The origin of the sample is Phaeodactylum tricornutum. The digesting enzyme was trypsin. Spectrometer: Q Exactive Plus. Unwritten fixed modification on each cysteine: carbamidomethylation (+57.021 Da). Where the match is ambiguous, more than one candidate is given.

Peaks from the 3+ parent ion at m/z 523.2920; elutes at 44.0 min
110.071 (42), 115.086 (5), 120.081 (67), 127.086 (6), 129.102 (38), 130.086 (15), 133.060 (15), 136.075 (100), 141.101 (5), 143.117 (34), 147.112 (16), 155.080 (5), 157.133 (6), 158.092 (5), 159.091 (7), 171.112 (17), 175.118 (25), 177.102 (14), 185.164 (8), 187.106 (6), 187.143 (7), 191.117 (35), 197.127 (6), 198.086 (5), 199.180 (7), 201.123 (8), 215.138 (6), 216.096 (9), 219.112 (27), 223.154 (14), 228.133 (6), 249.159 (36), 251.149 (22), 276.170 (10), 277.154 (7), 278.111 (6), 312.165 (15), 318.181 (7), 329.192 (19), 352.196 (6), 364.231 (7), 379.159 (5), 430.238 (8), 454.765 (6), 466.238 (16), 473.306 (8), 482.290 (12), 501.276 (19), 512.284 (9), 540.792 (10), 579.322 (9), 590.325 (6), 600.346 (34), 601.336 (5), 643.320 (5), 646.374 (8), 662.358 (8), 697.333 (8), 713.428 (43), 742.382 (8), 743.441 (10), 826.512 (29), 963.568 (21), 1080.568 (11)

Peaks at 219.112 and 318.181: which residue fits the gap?
The gap amounts to 99.069; the matching residue is valine (V) at residue mass 99.068.

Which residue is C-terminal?
That is lysine (K).

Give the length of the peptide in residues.
Residues: 17.

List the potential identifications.
AFVAVGDGAGHIGLGVK, almost certain

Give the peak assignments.
120.081: immonium F
110.071: immonium H
129.102: y1-H2O
191.117: a2
219.112: b2
147.112: y1
130.086: y1-NH3
1080.568: y12
540.792: y12++
512.284: y11++
473.306: y5
318.181: b3
228.133: AVG internal
590.325: y13++
454.765: y10++

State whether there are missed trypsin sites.
Zero missed sites.

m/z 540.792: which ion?
m/z 540.792 is assigned as y12++, that is, the last 12 residues (GDGAGHIGLGVK), charge 2+.

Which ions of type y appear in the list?
y1, y5, y10, y11, y12 and y13.